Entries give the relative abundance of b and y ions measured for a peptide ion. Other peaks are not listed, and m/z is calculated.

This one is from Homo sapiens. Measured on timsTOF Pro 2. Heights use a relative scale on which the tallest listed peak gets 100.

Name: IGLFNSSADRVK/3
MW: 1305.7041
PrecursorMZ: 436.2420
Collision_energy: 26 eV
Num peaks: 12
402.282 16 y3
431.265 74 b4
512.265 40 y9^2
517.309 71 y4
568.807 52 y10^2
588.346 53 y5
597.317 100 y11^2
675.378 62 y6
762.410 72 y7
876.453 63 y8
905.436 37 b9
1023.522 16 y9

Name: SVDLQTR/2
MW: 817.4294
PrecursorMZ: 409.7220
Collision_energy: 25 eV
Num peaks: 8
276.167 9 y2
302.135 12 b3
404.225 8 y3
517.309 21 y4
543.277 5 b5
632.336 100 y5
644.325 1 b6
731.405 8 y6

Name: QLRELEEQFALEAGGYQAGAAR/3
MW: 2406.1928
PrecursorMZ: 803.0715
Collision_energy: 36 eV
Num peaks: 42
242.150 17 b2
374.215 17 y4
385.214 9 b6^2
397.201 14 y8^2
425.712 3 y9^2
445.252 39 y5
449.735 28 b7^2
461.230 3 y10^2
513.764 42 b8^2
525.752 14 y11^2
573.310 41 y6
582.294 24 y12^2
587.299 66 b9^2
617.812 21 y13^2
622.817 100 b10^2
640.378 13 b5
679.359 24 b11^2
691.347 18 y14^2
736.374 20 y7
743.880 26 b12^2
755.376 7 y15^2
769.420 13 b6
779.399 14 b13^2
793.395 41 y8
807.910 22 b14^2
836.420 29 b15^2
850.417 98 y9
898.463 14 b7
917.952 15 b16^2
921.454 57 y10
1017.500 27 b18^2
1026.521 7 b8
1050.496 31 y11
1083.532 8 y20^2
1117.048 21 b21^2
1163.580 15 y12
1173.590 11 b9
1234.617 16 y13
1244.627 30 b10
1357.711 6 b11
1381.686 20 y14
1486.754 11 b12

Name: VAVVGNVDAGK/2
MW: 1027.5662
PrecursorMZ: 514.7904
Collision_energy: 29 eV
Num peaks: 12
204.134 7 y2
270.181 22 b3
275.171 7 y3
369.250 12 b4
390.198 10 y4
489.267 3 y5
603.310 11 y6
660.331 100 y7
759.400 62 y8
858.468 81 y9
882.468 5 b10
929.505 35 y10

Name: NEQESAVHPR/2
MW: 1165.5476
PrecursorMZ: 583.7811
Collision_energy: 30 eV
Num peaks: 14
272.172 73 y2
372.151 23 b3
409.231 31 y3
501.194 70 b4
508.299 28 y4
579.336 24 y5
588.226 8 b5
659.263 20 b6
666.368 55 y6
758.332 37 b7
795.411 50 y7
895.390 46 b8
923.469 100 y8
992.443 35 b9

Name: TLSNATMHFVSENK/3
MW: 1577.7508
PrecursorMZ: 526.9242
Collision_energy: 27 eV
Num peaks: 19
261.156 30 y2
390.198 6 y3
430.717 22 y7^2
477.230 14 y4
487.251 14 b5
502.237 12 b9^2
546.761 24 y9^2
576.299 19 y5
582.279 29 y10^2
639.301 12 y11^2
682.817 100 y12^2
716.830 20 b13^2
723.367 22 y6
739.359 32 y13^2
860.426 14 y7
991.467 7 y8
1003.467 8 b9
1092.514 13 y9
1163.551 11 y10

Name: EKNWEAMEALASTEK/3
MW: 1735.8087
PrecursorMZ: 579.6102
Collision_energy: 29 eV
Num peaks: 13
372.188 25 b3
377.203 50 y3
535.272 57 y5
590.282 19 y11^2
648.356 19 y6
719.393 100 y7
758.347 29 b6
804.390 25 y14^2
848.436 60 y8
889.387 21 b7
979.477 28 y9
1050.514 46 y10
1089.467 38 b9

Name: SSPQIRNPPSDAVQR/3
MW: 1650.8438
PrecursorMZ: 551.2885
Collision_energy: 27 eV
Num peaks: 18
440.735 43 b8^2
473.283 46 y4
489.262 43 b9^2
492.249 47 y9^2
513.267 28 b5
570.299 56 y10^2
588.310 37 y5
626.841 46 y11^2
669.368 32 b6
675.342 58 y6
675.344 62 b13^2
690.871 62 y12^2
739.373 27 b14^2
739.397 100 y13^2
772.395 64 y7
783.411 43 b7
869.448 15 y8
983.490 7 y9

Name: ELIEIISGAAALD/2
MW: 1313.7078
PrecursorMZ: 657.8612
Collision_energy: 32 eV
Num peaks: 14
247.129 69 y2
356.218 42 b3
460.240 23 y5
485.261 100 b4
598.345 71 b5
604.294 46 y7
711.429 73 b6
717.378 25 y8
798.461 44 b7
830.462 15 y9
855.482 23 b8
926.519 55 b9
997.556 60 b10
1068.594 74 b11

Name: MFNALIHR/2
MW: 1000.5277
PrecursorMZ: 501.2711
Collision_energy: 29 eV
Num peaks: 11
279.116 20 b2
312.178 27 y2
393.159 50 b3
425.262 47 y3
464.196 26 b4
538.346 90 y4
577.280 29 b5
609.383 100 y5
690.364 25 b6
723.426 97 y6
870.494 77 y7

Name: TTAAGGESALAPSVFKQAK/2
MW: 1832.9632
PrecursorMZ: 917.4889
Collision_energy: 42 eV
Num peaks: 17
346.208 39 y3
588.262 91 b7
621.372 72 y5
675.294 30 b8
720.440 27 y6
746.332 100 b9
807.472 30 y7
859.416 36 b10
904.525 100 y8
930.453 60 b11
975.562 58 y9
1088.646 12 y10
1159.683 27 y11
1246.715 43 y12
1375.758 33 y13
1432.779 12 y14
1560.838 31 y16